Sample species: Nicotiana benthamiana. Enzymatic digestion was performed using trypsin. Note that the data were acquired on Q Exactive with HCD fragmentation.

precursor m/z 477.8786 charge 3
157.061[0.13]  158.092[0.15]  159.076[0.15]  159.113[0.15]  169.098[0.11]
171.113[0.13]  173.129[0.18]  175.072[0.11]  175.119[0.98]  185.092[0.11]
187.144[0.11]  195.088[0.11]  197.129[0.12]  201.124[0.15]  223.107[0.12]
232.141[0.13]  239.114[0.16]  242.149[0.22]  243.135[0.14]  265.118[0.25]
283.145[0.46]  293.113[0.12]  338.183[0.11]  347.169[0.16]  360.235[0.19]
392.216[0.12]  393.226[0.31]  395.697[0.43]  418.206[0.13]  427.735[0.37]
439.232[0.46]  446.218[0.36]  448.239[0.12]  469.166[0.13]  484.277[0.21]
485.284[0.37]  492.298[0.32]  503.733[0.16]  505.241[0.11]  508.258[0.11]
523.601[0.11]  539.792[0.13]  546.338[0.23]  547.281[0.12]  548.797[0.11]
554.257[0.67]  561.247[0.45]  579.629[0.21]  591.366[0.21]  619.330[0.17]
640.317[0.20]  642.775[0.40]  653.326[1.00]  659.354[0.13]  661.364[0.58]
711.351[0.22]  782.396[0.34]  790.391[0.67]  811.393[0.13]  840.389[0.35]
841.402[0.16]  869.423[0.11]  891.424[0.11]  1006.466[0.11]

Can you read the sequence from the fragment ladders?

A precursor at m/z 477.8786 with charge 3+ means a neutral mass of 1430.614 Da.

y-ion ladder, read starting at the C-terminus, from H2O plus a proton (19.018):
y1 175.119: +156.101 = R
y2 338.183: +163.064 = Y
y3 439.232: +101.049 = T
y4 554.257: +115.025 = D
y5 653.326: +99.069 = V
y6 790.391: +137.065 = H
y7 891.424: +101.033 = T
y8 1006.466: +115.042 = D
End of the y ladder to MH+: 425.16 = a gap, left open

Reading, N- to C-terminus: (425.16 Da)DTHVDTYR (unresolved stretches are given as masses).

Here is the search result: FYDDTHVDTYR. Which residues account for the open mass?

The gap of 425.16 is FYD, calculated 425.159.
Peptide mass: 1430.610 Da (calculated).

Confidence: secure
Peak annotations: 175.12 (y(1)), 338.18 (y(2)), 439.23 (y(3)), 554.26 (y(4)), 653.33 (y(5)), 790.39 (y(6)), 395.70 (y(6)²⁺), 891.42 (y(7)), 446.22 (y(7)²⁺), 1006.47 (y(8)), 503.73 (y(8)²⁺), 561.25 (y(9)²⁺), 642.78 (y(10)²⁺), 158.09 (y(1)-NH3), 283.15 (a(2)), 239.11 (internal TH), 265.12 (internal TY), 469.17 (internal DDTH)
Likely also present: NGRPSGAAEVVFAR (3+), giving 393.23 (y(3)), 591.37 (y(5)), 640.32 (b(7)), 711.35 (b(8))